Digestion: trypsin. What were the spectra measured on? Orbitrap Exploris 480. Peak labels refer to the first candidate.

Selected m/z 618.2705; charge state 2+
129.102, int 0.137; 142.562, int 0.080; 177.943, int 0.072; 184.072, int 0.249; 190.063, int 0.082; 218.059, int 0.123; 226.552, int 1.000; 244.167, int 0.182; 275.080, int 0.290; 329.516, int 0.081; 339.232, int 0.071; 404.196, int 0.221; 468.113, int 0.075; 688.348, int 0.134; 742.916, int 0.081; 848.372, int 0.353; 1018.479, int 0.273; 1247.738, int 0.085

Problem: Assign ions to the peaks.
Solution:
mz,ion
129.102,y1-H2O
190.063,a2
218.059,b2
244.167,y2
275.080,b3
404.196,y3
688.348,y6
848.372,y7
1018.479,y9

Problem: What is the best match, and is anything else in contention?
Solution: GC(cam)GLC(cam)ANVC(cam)PK
Reliability: 99%